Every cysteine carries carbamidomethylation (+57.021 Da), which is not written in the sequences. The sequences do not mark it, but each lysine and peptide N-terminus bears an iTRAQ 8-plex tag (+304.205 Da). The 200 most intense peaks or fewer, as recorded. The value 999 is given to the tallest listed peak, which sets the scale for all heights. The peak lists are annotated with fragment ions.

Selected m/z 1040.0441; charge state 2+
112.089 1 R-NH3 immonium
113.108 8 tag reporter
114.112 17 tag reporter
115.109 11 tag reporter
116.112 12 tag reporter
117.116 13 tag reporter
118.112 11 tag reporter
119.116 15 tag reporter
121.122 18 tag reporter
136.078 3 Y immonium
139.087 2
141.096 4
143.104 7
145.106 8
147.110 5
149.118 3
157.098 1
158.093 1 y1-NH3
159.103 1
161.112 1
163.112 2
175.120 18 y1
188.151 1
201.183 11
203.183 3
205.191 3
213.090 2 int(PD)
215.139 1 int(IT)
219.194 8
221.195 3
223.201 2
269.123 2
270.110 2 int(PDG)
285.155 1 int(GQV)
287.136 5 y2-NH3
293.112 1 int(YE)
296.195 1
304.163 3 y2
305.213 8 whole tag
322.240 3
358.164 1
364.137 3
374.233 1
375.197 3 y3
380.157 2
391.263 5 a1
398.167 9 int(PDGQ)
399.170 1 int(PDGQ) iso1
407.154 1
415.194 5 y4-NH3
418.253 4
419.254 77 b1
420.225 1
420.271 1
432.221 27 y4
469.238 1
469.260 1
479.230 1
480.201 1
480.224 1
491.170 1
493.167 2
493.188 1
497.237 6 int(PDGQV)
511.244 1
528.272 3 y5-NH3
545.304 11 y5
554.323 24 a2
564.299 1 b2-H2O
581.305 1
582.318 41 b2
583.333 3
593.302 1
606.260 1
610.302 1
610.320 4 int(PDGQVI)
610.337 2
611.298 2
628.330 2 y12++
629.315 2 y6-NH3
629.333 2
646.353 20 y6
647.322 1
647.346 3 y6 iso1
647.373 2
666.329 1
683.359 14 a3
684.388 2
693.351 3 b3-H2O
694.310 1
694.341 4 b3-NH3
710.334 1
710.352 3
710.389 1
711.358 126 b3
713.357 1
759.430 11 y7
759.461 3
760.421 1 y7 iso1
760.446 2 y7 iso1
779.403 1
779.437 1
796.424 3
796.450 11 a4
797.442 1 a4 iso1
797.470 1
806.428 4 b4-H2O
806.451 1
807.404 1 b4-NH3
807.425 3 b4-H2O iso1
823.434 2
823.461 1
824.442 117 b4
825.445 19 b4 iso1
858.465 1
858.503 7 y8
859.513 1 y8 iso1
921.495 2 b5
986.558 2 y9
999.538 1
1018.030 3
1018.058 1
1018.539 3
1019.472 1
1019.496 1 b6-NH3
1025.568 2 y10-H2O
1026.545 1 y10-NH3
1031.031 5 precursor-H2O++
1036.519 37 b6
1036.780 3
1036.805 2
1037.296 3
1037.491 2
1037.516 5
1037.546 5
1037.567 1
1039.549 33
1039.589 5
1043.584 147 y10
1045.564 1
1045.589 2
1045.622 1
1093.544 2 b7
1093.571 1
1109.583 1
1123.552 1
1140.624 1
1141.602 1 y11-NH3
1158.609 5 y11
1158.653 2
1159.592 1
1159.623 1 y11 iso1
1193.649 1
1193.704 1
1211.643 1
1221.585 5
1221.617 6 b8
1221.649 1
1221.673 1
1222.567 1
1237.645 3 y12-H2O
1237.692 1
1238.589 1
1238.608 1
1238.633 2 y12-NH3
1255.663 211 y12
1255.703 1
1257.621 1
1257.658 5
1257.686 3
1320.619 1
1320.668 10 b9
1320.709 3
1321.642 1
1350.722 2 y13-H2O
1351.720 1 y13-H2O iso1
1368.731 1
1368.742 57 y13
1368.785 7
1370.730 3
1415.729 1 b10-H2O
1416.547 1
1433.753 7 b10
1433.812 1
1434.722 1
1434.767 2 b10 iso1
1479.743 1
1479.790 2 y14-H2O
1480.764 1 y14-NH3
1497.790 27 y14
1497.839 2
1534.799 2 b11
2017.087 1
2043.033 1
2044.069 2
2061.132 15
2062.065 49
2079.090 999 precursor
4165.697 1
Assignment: NYELPDGQVITIGAER
Confidence in the match: 99%
Modified residues: only the fixed ones | Share of listed intensity explained: 87% | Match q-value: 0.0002 | Observed mass: 2078.074 Da

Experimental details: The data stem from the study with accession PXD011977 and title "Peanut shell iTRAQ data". The sample analysed here came from Arachis hypogaea. Sample details: run type: fraction series; material: shell; extract: high-pH reversed-phase peptide fraction; itraq channels: mixed treatment conditions. The proteins were cleaved with trypsin. The peptides were measured on TripleTOF 5600.